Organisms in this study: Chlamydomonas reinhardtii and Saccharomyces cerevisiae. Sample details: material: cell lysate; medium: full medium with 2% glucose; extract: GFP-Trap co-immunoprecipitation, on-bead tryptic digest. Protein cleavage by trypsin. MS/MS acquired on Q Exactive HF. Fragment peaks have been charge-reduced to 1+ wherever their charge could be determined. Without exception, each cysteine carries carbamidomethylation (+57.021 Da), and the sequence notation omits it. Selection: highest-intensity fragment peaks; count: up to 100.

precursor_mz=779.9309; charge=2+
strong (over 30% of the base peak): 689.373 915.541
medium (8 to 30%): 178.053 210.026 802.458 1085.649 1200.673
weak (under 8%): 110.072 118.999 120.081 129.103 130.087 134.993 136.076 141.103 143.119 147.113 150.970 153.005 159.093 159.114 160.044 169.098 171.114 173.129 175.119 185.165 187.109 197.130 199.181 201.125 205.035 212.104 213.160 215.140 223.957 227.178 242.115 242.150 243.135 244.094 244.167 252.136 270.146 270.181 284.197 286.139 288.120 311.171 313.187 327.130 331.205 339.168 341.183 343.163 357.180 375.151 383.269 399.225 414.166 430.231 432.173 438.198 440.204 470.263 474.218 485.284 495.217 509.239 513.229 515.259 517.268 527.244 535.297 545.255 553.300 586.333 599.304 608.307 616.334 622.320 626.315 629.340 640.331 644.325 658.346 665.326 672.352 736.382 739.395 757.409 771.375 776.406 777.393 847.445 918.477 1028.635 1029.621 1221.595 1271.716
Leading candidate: VSTADGILIPGGFGVR [99%]
Modified residues: none
Precursor error: -2.7 ppm
Cleavages seen: 11 of 15
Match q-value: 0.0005
Source protein: CTP synthase 1 (URA7, P28274)
Termini: one end was not made by the enzyme
Marked peaks: 175.119 (y1); 331.205 (y3); 535.297 (y5); 689.373 (y7); 802.458 (y8); 915.541 (y9); 1028.635 (y10); 1085.649 (y11); 1200.673 (y12); 1271.716 (y13); 187.109 (b2); 474.218 (b5); 644.325 (b7); 757.409 (b8); 672.352 (y7-NH3); 169.098 (b2-H2O); 270.146 (b3-H2O); 341.183 (b4-H2O); 513.229 (b6-H2O); 626.315 (b7-H2O); 739.395 (b8-H2O); 159.114 (a2); 616.334 (a7); 143.119 (internal-GI-CO); 171.114 (internal-GI); 212.104 (internal-PGG); 244.094 (internal-ADG); 284.197 (internal-GIL); 286.139 (internal-DGI); 288.120 (internal-TAD); 357.180 (internal-ADGI); 375.151 (internal-STAD); 399.225 (internal-DGIL); 515.259 (internal-PGGFGV); 120.081 (F immonium)